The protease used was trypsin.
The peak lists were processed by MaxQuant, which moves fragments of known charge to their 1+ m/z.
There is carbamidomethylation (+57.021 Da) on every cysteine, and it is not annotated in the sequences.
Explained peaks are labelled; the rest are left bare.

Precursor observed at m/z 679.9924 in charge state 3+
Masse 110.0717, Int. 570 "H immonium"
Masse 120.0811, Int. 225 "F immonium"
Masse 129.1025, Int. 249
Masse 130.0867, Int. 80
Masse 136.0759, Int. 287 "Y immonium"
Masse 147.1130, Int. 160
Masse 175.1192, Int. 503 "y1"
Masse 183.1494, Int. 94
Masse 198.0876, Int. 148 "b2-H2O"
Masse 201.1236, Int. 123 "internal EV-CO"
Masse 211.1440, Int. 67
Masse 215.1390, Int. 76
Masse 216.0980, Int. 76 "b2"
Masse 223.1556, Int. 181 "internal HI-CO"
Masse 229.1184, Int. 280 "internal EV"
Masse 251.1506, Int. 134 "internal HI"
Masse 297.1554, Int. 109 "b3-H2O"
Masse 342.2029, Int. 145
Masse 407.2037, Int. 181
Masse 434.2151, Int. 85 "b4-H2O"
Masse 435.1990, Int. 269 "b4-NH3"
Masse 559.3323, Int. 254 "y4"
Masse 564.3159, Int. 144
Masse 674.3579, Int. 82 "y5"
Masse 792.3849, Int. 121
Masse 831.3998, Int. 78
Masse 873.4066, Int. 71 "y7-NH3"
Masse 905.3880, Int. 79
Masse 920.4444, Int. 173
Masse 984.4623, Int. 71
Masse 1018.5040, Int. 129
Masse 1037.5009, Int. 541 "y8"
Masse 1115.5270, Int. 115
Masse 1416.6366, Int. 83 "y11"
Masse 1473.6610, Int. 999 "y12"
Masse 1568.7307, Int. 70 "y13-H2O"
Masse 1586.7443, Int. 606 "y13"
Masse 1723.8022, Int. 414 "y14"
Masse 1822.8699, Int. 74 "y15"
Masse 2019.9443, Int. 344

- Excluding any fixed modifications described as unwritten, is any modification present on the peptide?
  No modifications to list.

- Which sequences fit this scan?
  QSVHIGYTDFSEDEVRR (99%)